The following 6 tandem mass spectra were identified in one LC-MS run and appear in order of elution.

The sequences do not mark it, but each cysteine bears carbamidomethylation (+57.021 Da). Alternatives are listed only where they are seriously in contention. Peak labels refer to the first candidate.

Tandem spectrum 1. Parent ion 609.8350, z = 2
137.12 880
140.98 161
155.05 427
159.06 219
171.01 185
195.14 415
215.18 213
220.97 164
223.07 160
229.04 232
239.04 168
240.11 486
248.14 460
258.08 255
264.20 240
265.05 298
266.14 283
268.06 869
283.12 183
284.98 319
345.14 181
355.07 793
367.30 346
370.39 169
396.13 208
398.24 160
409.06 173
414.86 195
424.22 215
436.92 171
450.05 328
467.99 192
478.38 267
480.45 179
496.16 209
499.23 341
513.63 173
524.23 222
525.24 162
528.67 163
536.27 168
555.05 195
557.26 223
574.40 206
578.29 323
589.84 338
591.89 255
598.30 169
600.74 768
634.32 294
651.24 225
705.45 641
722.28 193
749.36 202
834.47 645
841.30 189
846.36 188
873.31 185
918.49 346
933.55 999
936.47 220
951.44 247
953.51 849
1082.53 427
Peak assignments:
ion	m/z
y1-H2O	137.12
y1	155.05
b2-H2O	248.14
b2	266.14
y2	268.06
y3	396.13
y5	524.23
precursor-H2O²⁺	600.74
y9-NH3	936.47
b9	951.44
y9	953.51
y10	1082.53
First choice: K[+8.0142]ESDLNGAQIK[+8.0142]
Certainty: very strong, 99%

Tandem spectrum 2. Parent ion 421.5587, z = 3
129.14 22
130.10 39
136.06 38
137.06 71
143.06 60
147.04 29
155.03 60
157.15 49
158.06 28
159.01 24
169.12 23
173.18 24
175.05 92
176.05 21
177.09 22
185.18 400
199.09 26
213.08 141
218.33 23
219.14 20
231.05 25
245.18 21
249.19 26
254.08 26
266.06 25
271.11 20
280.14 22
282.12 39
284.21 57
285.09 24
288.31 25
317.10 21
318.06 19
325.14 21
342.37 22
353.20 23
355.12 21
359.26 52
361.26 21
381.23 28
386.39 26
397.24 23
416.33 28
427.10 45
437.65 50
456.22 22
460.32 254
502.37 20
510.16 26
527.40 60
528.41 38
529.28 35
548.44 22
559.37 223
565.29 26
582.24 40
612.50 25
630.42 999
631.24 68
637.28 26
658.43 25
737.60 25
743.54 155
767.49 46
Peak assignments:
ion	m/z
y1	155.03
y2	284.21
y3	397.24
y6	737.60
First choice: VCEHLNLLEK[+8.0142]
Certainty: strong, 90%

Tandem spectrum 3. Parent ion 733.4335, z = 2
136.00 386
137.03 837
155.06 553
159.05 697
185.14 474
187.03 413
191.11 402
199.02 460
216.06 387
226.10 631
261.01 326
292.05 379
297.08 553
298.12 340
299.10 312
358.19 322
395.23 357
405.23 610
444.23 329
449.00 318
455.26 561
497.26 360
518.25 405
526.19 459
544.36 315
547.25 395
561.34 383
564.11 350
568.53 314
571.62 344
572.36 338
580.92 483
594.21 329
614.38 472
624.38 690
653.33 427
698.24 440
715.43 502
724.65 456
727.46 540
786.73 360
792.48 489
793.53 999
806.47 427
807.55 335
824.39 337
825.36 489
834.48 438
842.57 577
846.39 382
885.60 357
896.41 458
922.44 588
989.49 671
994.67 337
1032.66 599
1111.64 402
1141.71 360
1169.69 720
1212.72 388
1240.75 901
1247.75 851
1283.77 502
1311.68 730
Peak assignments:
ion	m/z
y1-H2O	137.03
y1	155.06
a2	191.11
y2	226.10
y3	297.08
y11²⁺	624.38
precursor-H2O²⁺	724.65
b7	846.39
y8	885.60
y9	1032.66
b10	1169.69
b11	1240.75
y11	1247.75
b12	1311.68
First choice: AFSQFVR[+10.0083]PLIAAK[+8.0142]
Certainty: very strong, 99%

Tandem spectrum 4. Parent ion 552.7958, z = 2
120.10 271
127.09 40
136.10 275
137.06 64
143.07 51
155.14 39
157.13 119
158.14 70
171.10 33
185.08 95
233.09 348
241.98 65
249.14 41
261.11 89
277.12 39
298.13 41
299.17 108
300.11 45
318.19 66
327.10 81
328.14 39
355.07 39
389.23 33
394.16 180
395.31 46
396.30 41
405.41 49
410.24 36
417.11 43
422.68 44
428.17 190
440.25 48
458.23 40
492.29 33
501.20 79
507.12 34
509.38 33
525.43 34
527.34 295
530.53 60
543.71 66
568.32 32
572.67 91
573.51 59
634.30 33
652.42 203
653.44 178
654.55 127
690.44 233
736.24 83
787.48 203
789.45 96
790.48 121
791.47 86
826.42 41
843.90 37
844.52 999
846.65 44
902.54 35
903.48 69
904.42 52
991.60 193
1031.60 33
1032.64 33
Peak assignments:
ion	m/z
imm. F	120.10
imm. Y	136.10
y1	185.08
a2	233.09
b2	261.11
b3	318.19
y6²⁺	394.16
y3-H2O	410.24
y3	428.17
y4-H2O	509.38
y4	527.34
y5	690.44
y6	787.48
y7	844.52
b8-H2O	902.54
y8	991.60
First choice: LFGPYVWGR[+10.0083]
Certainty: very strong, 99%

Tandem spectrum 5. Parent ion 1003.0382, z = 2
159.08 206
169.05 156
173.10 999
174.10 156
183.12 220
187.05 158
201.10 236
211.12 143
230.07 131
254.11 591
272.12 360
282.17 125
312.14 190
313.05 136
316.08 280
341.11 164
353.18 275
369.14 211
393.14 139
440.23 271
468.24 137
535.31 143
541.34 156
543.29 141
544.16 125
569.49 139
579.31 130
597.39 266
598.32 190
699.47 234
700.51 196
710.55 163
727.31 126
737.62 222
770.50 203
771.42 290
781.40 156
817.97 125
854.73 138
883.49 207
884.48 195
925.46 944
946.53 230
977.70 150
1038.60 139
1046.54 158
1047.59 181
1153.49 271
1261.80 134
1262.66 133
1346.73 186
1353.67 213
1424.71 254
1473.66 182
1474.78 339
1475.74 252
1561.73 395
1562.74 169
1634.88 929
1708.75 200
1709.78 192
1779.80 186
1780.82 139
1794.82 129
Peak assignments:
ion	m/z
imm. W	159.08
b3-H2O	254.11
b3	272.12
b4-H2O	353.18
a5	440.23
b5	468.24
y15²⁺	817.97
y8	925.46
y9	1038.60
y10	1153.49
y12	1353.67
y13	1424.71
y15	1634.88
First choice: GLTVPIASIDIPSGWDVEK[+8.0142]
Certainty: strong, 90%

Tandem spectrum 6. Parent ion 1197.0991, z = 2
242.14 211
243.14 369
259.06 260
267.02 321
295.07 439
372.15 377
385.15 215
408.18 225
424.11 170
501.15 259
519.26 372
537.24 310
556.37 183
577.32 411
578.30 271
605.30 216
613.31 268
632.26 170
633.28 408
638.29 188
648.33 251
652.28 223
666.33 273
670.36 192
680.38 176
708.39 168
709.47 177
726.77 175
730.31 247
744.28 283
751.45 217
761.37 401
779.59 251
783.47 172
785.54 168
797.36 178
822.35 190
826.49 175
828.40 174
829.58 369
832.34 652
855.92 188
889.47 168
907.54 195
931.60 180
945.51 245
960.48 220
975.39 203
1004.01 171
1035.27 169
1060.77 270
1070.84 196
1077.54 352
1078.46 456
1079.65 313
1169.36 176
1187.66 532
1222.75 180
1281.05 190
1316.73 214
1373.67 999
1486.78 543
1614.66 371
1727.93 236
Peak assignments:
ion	m/z
a2	267.02
b2	295.07
b3	408.18
b4-H2O	519.26
b4	537.24
y5	633.28
a5	638.29
b5-H2O	648.33
b5	666.33
y6-NH3	744.28
a6	751.45
y6	761.37
y7	832.34
b7-H2O	889.47
b7	907.54
y8	945.51
b9	1077.54
y10	1187.66
y11	1316.73
y12	1373.67
y13	1486.78
y14	1614.66
y15	1727.93
First choice: FFLEEIQLGEELLAQGEYEK[+8.0142]
Certainty: very strong, 99%

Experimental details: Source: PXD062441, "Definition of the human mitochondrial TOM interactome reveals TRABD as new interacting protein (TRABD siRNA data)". The sample was taken from Homo sapiens. Peptides were produced with trypsin as the protease. Precursors were fragmented using HCD; instrument: Orbitrap Ascend. Fragment tolerance: 0.5 m/z.